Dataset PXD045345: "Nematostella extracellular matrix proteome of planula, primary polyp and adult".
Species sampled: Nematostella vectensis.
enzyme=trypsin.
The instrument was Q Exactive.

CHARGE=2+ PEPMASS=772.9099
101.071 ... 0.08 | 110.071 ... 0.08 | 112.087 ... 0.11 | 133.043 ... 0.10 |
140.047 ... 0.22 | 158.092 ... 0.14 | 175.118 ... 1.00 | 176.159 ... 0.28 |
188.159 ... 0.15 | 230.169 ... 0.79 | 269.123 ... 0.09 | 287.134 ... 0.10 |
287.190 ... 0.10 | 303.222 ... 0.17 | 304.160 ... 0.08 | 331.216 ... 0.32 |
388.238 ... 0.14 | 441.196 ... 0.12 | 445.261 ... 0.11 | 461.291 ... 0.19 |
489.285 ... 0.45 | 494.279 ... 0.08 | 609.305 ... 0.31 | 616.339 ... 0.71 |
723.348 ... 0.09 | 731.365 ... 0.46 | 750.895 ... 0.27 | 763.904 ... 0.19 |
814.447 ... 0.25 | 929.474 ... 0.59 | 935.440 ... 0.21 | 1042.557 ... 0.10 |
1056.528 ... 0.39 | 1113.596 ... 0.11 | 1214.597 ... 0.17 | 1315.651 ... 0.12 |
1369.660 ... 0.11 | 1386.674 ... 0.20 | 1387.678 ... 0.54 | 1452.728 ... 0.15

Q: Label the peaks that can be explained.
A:
175.12  y1 +R
304.16  y2 +E
616.34  y5 +IAQ
731.37  y6 +D
1056.53  y9 +PLD
1214.60  y11 +GT
331.22  b1 +[TMT6plex]-T
388.24  b2 +G
489.29  b3 +T
814.45  b6 +PLD
929.47  b7 +D
1042.56  b8 +I
1113.60  b9 +A
158.09  y1-NH3
287.13  y2-NH3
303.22  a1
461.29  a3
763.90  precursor-H2O++
441.20  PLDD internal
101.07  Q immonium
112.09  R-NH3 immonium
230.17  cleaved tag

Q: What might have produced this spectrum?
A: [TMT6plex]-TGTPLDDIAQER - 99%